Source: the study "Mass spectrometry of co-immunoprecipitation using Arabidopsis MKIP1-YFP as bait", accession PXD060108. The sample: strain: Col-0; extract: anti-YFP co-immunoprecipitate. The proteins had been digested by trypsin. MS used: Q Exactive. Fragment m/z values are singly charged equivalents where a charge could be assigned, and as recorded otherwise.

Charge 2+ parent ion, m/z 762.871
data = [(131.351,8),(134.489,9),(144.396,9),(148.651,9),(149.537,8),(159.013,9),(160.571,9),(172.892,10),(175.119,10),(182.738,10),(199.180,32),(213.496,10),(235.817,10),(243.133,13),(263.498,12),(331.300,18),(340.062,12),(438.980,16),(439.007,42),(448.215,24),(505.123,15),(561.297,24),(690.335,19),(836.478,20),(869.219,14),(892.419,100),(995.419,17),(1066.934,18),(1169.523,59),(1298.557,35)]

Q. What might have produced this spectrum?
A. LLENYMAEIASDR [0.99]

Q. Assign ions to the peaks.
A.
y1 175.119
a2 199.180
int(LE) 243.133
y4 448.215
y5 561.297
y6 690.335
y8 892.419
y10 1169.523
y11 1298.557

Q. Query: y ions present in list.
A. y1, y4, y5, y6, y8, y10 and y11.